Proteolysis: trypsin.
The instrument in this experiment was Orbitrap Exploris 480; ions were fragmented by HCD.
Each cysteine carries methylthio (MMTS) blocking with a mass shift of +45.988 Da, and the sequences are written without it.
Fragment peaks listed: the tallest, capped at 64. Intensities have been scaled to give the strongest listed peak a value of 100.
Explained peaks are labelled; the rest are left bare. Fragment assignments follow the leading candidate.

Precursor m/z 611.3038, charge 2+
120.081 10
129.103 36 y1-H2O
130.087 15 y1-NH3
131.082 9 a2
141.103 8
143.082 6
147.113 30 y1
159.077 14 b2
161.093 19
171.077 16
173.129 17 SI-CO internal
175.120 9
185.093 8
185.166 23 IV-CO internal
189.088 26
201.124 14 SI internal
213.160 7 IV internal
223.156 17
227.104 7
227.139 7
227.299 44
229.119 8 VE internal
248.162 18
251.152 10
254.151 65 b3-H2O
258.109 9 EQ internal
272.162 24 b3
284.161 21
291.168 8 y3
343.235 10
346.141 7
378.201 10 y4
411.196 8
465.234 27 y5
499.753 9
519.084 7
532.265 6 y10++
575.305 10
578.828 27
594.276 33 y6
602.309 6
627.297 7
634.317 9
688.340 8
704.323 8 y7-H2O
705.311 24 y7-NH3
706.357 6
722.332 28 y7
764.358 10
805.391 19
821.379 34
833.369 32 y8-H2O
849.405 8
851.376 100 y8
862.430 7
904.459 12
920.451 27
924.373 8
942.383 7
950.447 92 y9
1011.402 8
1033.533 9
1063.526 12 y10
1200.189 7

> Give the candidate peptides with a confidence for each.
1. ASIVEQESSGSK - near certain, 99%

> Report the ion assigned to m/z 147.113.
At m/z 147.113 the ion is y1, which denotes the last residue (K), charge 1+.

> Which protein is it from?
TOM1-like protein 2 (TOL2, Q9LNC6), residues 315 to 326; number of other genes with the same peptide: 2.